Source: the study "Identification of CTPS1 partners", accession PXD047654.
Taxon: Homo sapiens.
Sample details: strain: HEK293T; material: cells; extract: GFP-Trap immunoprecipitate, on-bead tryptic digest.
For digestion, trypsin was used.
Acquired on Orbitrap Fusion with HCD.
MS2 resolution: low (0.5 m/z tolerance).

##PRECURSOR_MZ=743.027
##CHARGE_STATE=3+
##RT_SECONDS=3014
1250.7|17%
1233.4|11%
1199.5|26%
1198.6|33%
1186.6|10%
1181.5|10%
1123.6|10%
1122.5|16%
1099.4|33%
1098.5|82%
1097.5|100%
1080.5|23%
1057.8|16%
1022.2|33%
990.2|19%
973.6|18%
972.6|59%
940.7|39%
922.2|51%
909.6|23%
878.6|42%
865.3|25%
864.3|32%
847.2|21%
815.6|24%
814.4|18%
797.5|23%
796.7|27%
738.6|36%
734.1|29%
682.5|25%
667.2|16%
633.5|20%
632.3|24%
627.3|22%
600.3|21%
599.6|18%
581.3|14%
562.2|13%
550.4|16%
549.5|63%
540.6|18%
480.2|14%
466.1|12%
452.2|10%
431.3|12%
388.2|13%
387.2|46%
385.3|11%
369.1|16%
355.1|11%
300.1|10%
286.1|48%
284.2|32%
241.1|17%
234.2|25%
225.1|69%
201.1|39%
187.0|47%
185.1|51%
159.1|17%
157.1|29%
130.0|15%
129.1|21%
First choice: LAVTSYNDIQDLM(ox)DSGNKAR (99%)
Elemental formula: C92H151N27O35S; Matched intensity: 29%; Bonds covered: 11 of 19; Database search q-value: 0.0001; Source protein: Kinesin-like protein KIF1A (KIF1A, Q12756); Position in protein: 184-203; Organism: Homo sapiens; Order not fixed by the main ion series: N7-D8, D11-L12, M13-D14, S15-R20
Fragment annotation: 972.6 is y_17 2+ | 185.1 is b_2 | 922.2 is y_16 2+ | 878.6 is y_15 2+ | 1022.2 is y_18 2+ | 864.3 is b_8 | 284.2 is b_3 | 157.1 is a_2 or y_1-H2O | 796.7 is y_14 2+ | 682.5 is y_12 2+ | 632.3 is y_6 | 1250.7 is y_11 | 1122.5 is y_10 | 1057.8 is y_19 2+ | 667.2 is b_12 2+ | 562.2 is y_10 2+ | 385.3 is b_4 | 1123.6 is y_10 isotope